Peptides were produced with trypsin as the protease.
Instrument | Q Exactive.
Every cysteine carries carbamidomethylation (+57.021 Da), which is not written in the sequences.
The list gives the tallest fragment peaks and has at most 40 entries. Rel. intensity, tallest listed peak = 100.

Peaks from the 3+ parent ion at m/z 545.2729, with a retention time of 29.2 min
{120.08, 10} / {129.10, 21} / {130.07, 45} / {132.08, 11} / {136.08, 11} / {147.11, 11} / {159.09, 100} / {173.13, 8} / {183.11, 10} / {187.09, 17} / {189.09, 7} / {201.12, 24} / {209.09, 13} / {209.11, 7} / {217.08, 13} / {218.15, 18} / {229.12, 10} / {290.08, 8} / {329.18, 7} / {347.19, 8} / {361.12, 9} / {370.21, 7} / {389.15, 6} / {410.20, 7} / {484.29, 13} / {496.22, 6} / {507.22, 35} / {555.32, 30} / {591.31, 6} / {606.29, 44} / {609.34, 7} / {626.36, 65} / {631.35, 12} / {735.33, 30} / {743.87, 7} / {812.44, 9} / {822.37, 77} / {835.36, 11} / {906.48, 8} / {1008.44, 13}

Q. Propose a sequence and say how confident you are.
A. KQGGLAAWSEVCEAK, probability 0.99

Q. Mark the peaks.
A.
ion	m/z
b2-H2O++	120.08
y1-H2O+	129.10
y1+	147.11
immonium W	159.09
SE-CO internal	189.09
y2-NH3+	201.12
SE internal	217.08
y2+	218.15
EV internal	229.12
CE internal	290.08
y3-H2O+	329.18
y3+	347.19
CEA internal	361.12
EVC internal	389.15
b5+	484.29
y8-NH3++	496.22
y4+	507.22
b6+	555.32
y5+	606.29
b7-NH3+	609.34
b7+	626.36
y6+	735.33
b8+	812.44
y7+	822.37
y8+	1008.44